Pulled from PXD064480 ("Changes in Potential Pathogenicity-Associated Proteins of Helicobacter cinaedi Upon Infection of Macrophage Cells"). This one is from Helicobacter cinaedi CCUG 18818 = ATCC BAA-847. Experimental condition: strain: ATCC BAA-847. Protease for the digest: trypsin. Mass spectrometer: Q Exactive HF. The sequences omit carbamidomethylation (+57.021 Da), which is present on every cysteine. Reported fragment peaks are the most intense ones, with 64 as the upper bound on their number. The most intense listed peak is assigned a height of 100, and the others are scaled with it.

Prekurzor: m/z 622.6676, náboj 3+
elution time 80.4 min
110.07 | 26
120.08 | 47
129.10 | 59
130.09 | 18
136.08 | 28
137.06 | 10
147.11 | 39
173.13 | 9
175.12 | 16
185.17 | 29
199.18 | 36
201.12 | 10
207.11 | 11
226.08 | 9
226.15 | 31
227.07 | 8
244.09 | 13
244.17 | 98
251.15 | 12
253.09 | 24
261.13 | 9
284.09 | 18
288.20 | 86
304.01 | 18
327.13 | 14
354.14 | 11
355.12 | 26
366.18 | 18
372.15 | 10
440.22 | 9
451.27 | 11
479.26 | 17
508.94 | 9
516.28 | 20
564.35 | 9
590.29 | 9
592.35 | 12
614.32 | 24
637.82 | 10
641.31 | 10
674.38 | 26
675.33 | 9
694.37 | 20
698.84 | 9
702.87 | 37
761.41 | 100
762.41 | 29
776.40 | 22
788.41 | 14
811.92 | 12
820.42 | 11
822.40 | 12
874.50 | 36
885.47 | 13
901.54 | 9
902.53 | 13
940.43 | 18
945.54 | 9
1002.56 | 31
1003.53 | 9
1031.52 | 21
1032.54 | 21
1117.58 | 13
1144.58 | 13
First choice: LLDHLQN(+0.98)GRIENFAPK
Confidence in the match: 75%
Other contenders: LLDHLQNGRIEN(+0.98)FAPK, probability 20%
Localization is not certain.
Fragment assignments for the leading candidate:
ion	m/z
y(1)	147.11
y(2)	244.17
y(9)++	516.28
y(11)++	637.82
y(12)++	694.37
y(13)+++	508.94
y(14)++	820.42
b(4)	479.26
b(5)	592.35
b(12)++	702.87
b(13)++	776.40
b(14)++	811.92
y(1)-H2O	129.10
y(1)-NH3	130.09
y(2)-H2O	226.15
b(9)-NH3	1031.52
a(2)	199.18
a(4)	451.27
a(5)	564.35
int. LDH	366.18
immonium H	110.07
immonium F	120.08